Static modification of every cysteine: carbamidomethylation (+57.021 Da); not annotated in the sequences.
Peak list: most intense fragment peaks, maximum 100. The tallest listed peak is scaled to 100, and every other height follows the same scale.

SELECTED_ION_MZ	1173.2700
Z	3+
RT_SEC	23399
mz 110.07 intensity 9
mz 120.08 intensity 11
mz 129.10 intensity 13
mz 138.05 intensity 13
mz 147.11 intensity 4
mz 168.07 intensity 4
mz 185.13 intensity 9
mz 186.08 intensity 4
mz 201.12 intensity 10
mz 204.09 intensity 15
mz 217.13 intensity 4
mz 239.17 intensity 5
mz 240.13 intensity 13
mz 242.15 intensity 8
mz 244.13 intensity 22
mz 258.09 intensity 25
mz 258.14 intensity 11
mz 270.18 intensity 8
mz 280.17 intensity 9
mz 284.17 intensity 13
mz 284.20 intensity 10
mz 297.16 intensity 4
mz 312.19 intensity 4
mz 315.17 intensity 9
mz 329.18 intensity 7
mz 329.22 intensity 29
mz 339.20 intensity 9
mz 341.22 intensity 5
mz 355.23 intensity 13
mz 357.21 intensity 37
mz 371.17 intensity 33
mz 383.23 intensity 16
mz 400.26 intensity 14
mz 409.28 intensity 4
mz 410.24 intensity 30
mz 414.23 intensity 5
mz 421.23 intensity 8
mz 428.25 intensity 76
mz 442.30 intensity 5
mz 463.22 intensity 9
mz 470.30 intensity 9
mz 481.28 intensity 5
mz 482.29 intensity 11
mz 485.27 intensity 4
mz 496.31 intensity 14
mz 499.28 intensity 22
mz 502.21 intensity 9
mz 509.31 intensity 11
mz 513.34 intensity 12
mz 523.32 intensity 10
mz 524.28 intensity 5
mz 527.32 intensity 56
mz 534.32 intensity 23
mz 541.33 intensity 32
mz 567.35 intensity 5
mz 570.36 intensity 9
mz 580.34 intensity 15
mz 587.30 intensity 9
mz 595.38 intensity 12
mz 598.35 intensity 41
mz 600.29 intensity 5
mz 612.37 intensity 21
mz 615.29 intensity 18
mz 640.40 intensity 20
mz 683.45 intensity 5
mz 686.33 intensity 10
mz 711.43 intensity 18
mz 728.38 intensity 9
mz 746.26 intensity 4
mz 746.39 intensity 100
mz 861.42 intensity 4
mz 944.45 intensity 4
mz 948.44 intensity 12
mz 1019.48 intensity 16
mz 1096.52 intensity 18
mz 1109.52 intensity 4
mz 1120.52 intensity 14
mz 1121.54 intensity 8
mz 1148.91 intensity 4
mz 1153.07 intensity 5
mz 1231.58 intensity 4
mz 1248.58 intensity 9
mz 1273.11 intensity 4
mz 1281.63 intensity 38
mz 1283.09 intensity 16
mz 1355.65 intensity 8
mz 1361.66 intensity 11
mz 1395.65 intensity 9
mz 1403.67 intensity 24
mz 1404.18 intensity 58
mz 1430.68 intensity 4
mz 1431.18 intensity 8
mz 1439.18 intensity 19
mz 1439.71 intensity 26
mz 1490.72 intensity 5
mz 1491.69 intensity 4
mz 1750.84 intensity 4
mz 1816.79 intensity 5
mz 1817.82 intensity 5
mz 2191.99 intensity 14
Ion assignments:
- 110.07: H immonium
- 120.08: F immonium
- 129.10: y1-H2O
- 147.11: y1
- 201.12: b2
- 240.13: b3-H2O
- 242.15: int AVA
- 244.13: int SGV
- 258.14: b3
- 270.18: int GVL
- 284.17: y2
- 284.20: int VLA
- 329.22: a4
- 339.20: b4-H2O
- 341.22: int GVLA
- 355.23: int LAVA
- 357.21: b4
- 371.17: int PCI
- 414.23: int LQTA
- 421.23: y3
- 470.30: b5
- 502.21: int PFPC
- 513.34: a6
- 523.32: b6-H2O
- 534.32: y4
- 541.33: b6
- 600.29: int PDLHH
- 615.29: int PFPCI
- 640.40: b7
- 683.45: a8
- 711.43: b8
- 728.38: y6-H2O
- 746.39: y6
- 861.42: y7
- 948.44: y8
- 1019.48: y9
- 1096.52: y19^2+
- 1120.52: y10
- 1153.07: y20^2+
- 1231.58: y11-NH3
- 1248.58: y11
- 1273.11: y22-NH3^2+
- 1281.63: y22^2+
- 1361.66: y12
- 1403.67: y24^2+
- 1404.18: y24^2+ isotope
- 1430.68: y25-NH3^2+
- 1431.18: y25-NH3^2+ isotope
- 1439.18: y25^2+
- 1490.72: y13
Shortlist:
1. ISGVLAVAPFPCIPESQFLELQTASDPDLHHK via the M+1 peak	90%
Molecular formula: C159H246N40O48S
Share of listed intensity explained: 56%
From protein: Protein SPATA31F1 (SPATA31F1, Q6ZU69)
Species: Homo sapiens
Neutral mass: 3516.788 Da (M+1 peak)
Stretches of unproven order: I1-S2, P9-F10, P11-C12, P14-L19, P27-D28

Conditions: Sample: Homo sapiens. The sample: material: ejaculated spermatozoa. The proteins underwent trypsin digestion. Which fragmentation method? HCD.